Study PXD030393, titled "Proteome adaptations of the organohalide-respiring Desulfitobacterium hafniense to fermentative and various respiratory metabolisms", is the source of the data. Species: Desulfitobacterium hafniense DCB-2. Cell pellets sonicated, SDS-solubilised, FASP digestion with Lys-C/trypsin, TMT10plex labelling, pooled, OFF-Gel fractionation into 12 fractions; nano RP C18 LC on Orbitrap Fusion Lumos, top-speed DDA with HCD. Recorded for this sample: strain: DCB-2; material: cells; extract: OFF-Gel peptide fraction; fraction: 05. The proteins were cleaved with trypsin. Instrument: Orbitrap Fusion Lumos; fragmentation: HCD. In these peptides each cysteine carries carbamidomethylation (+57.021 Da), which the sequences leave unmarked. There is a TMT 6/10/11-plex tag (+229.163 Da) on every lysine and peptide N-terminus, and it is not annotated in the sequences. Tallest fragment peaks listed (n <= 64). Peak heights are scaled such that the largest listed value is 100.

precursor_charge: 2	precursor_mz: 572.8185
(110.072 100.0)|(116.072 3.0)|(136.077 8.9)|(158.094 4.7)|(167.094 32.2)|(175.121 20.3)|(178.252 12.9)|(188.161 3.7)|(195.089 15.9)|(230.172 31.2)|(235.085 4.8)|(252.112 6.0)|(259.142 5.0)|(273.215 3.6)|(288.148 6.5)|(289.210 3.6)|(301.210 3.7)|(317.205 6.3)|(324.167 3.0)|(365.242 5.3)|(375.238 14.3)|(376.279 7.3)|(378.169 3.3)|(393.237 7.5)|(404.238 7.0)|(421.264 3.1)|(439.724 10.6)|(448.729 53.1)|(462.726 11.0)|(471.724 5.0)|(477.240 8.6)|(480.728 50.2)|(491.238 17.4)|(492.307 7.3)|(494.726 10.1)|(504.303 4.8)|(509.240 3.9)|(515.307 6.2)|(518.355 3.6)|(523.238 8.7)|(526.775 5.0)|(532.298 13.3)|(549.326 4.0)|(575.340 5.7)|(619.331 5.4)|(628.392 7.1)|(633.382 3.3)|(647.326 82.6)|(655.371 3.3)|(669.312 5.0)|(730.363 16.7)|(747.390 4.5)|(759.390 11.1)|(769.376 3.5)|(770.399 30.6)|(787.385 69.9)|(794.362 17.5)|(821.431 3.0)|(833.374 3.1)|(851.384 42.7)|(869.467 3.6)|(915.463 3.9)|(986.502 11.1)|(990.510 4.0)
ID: YVYDVTR - 90%
PTMs: only the fixed ones | Share of listed intensity explained: 16% | Bond coverage: 6 of 6 | Source protein: Uncharacterized protein (Dhaf_2190, B8FSL3) | Position in protein: 8-14 | Species: Desulfitobacterium hafniense | Precursor neutral mass: 1143.622 Da | Order not shown by the fragments: none
Annotation: {"tag ion": 230.172, "b4": 770.399, "y1": 175.121, "y3": 375.238, "imm(Y)": 136.077, "b1": 393.237, "b2": 492.307, "a1": 365.242, "y2-NH3": 259.142, "y1-NH3": 158.094, "b5": 869.467, "b3": 655.371}